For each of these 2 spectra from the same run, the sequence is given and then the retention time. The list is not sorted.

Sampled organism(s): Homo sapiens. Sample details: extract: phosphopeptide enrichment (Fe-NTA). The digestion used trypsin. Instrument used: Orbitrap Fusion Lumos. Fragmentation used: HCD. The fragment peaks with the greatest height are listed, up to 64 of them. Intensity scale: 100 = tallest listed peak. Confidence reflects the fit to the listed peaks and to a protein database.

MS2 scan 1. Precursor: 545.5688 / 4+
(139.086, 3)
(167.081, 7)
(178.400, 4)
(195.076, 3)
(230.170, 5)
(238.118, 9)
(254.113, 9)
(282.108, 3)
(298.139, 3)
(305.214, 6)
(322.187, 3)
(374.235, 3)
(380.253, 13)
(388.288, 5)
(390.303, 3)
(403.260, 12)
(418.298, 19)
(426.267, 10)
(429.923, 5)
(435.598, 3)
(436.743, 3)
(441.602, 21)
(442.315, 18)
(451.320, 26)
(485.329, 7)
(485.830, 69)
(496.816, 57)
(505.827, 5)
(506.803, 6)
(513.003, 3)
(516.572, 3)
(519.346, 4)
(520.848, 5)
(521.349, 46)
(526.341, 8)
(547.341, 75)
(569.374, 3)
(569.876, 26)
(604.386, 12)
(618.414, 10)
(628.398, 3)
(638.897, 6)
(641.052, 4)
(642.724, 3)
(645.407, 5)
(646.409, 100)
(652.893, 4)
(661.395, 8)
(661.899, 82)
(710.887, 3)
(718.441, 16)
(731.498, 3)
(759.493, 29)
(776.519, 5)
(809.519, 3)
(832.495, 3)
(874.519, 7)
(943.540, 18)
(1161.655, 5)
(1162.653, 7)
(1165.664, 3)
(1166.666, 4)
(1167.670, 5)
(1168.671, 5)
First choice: (+304.21)-IEVLDS(+79.97)PASK(+304.21)K(+304.21)
Certainty: confident, 99%
Assignments:
(139.086, 3) (none)
(167.081, 7) (none)
(178.400, 4) (none)
(195.076, 3) (none)
(230.170, 5) (none)
(238.118, 9) (none)
(254.113, 9) (none)
(282.108, 3) (none)
(298.139, 3) (none)
(305.214, 6) (whole tag)
(322.187, 3) (none)
(374.235, 3) (none)
(380.253, 13) (y5+++)
(388.288, 5) (none)
(390.303, 3) (a1)
(403.260, 12) (none)
(418.298, 19) (b1)
(426.267, 10) (none)
(429.923, 5) (none)
(435.598, 3) (none)
(436.743, 3) (none)
(441.602, 21) (none)
(442.315, 18) (y2++)
(451.320, 26) (y1)
(485.329, 7) (none)
(485.830, 69) (y3++)
(496.816, 57) (none)
(505.827, 5) (none)
(506.803, 6) (none)
(513.003, 3) (none)
(516.572, 3) (none)
(519.346, 4) (a2)
(520.848, 5) (none)
(521.349, 46) (y4++)
(526.341, 8) (none)
(547.341, 75) (b2)
(569.374, 3) (none)
(569.876, 26) (y5++)
(604.386, 12) (y6-H3PO4++)
(618.414, 10) (a3)
(628.398, 3) (b3-H2O)
(638.897, 6) (none)
(641.052, 4) (none)
(642.724, 3) (none)
(645.407, 5) (none)
(646.409, 100) (b3)
(652.893, 4) (none)
(661.395, 8) (none)
(661.899, 82) (y7-H3PO4++)
(710.887, 3) (y7++)
(718.441, 16) (y8-H3PO4++)
(731.498, 3) (a4)
(759.493, 29) (b4)
(776.519, 5) (none)
(809.519, 3) (none)
(832.495, 3) (y10-H3PO4++)
(874.519, 7) (b5)
(943.540, 18) (b6-H3PO4)
(1161.655, 5) (none)
(1162.653, 7) (none)
(1165.664, 3) (none)
(1166.666, 4) (none)
(1167.670, 5) (none)
(1168.671, 5) (none)
Elution time: 63.5 minutes

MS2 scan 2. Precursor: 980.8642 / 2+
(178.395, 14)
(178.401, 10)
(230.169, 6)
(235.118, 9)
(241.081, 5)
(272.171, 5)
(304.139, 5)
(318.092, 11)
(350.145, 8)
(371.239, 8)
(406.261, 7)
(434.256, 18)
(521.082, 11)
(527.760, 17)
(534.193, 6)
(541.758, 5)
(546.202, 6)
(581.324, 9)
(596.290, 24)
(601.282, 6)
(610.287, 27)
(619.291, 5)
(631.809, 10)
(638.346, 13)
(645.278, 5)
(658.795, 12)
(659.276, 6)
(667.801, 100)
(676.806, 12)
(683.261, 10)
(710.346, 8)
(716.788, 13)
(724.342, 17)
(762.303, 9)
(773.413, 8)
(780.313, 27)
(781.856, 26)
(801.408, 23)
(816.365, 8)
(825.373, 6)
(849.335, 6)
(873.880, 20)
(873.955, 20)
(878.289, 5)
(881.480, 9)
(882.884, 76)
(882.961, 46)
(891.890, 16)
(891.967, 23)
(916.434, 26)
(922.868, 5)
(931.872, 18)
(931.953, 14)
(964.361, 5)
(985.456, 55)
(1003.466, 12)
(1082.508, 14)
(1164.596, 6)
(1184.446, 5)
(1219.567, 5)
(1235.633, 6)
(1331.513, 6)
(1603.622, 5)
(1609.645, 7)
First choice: (+304.21)-EFGYDS(+79.97)PHDLDS(+79.97)D
Certainty: confident, 99%
Assignments:
(178.395, 14) (none)
(178.401, 10) (none)
(230.169, 6) (none)
(235.118, 9) (internal PH)
(241.081, 5) (none)
(272.171, 5) (none)
(304.139, 5) (none)
(318.092, 11) (y3-H3PO4)
(350.145, 8) (internal PHD)
(371.239, 8) (none)
(406.261, 7) (a1)
(434.256, 18) (b1)
(521.082, 11) (none)
(527.760, 17) (none)
(534.193, 6) (none)
(541.758, 5) (none)
(546.202, 6) (y5-H3PO4)
(581.324, 9) (b2)
(596.290, 24) (none)
(601.282, 6) (none)
(610.287, 27) (b8-H3PO4++)
(619.291, 5) (none)
(631.809, 10) (none)
(638.346, 13) (b3)
(645.278, 5) (none)
(658.795, 12) (none)
(659.276, 6) (b8++)
(667.801, 100) (b9-H3PO4++)
(676.806, 12) (none)
(683.261, 10) (y6-H3PO4)
(710.346, 8) (none)
(716.788, 13) (b9++)
(724.342, 17) (b10-H3PO4++)
(762.303, 9) (none)
(773.413, 8) (a4)
(780.313, 27) (y7-H3PO4)
(781.856, 26) (b11-H3PO4++)
(801.408, 23) (b4)
(816.365, 8) (none)
(825.373, 6) (none)
(849.335, 6) (none)
(873.880, 20) (none)
(873.955, 20) (none)
(878.289, 5) (y7)
(881.480, 9) (none)
(882.884, 76) (none)
(882.961, 46) (none)
(891.890, 16) (none)
(891.967, 23) (none)
(916.434, 26) (b5)
(922.868, 5) (none)
(931.872, 18) (prec-H3PO4++)
(931.953, 14) (none)
(964.361, 5) (none)
(985.456, 55) (b6-H3PO4)
(1003.466, 12) (none)
(1082.508, 14) (b7-H3PO4)
(1164.596, 6) (none)
(1184.446, 5) (none)
(1219.567, 5) (b8-H3PO4)
(1235.633, 6) (none)
(1331.513, 6) (none)
(1603.622, 5) (none)
(1609.645, 7) (none)
Elution time: 44.0 minutes